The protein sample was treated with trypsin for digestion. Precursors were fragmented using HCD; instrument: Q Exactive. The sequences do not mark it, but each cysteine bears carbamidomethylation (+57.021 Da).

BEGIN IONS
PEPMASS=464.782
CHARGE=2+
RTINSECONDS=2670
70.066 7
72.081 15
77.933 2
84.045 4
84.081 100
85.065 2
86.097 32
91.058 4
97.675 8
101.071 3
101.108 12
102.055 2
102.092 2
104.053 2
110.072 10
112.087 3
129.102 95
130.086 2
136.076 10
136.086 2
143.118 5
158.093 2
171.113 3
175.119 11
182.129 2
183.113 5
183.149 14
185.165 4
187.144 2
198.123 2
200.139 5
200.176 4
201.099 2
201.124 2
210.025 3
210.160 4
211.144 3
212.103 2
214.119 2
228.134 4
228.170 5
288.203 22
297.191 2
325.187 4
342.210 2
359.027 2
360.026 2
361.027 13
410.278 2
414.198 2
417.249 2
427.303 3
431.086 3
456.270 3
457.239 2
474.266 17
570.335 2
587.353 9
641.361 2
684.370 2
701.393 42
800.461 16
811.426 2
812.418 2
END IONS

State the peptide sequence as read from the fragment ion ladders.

The precursor at m/z 464.782, charge 2+, has a neutral mass of 927.549 Da.

y ions: C-terminus first, starting mass water plus a proton (19.018):
y1 175.119: +156.101 = R
y2 288.203: +113.084 = L/I
y3 417.249: +129.046 = E
y4 474.266: +57.017 = G
y5 587.353: +113.087 = L/I
y6 701.393: +114.040 = N
y7 800.461: +99.068 = V
From: last y ion; to: whole peptide (MH+); difference: 128.10 = K

b series, read from the N-terminus, starting from a proton (1.007):
b2 228.170: +227.163 = possibly K + V
b3 342.210: +114.040 = N
b(n) 641.361: +299.151 = possibly L/I + W
How far from the last b ion to MH+ minus water? 269.19 = possibly L/I + R

This spectrum was matched to KVNIGEIR, which has a computed mass of 927.550 Da. Note that the steps do not separate L from I.

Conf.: 99%
Labelled peaks: 175.119 (y1); 288.203 (y2); 417.249 (y3); 474.266 (y4); 587.353 (y5); 701.393 (y6); 800.461 (y7); 228.170 (b2); 342.210 (b3); 641.361 (b6); 158.093 (y1-NH3); 457.239 (y4-NH3); 684.370 (y6-NH3); 210.160 (b2-H2O); 211.144 (b2-NH3); 325.187 (b3-NH3); 101.108 (a1); 200.176 (a2); 456.270 (precursor-NH3^2+); 414.198 (internal NIGE); 72.081 (immonium V); 84.045 (immonium E-H2O); 84.081 (immonium K-NH3); 86.097 (immonium L/I); 102.055 (immonium E); 112.087 (immonium R-NH3)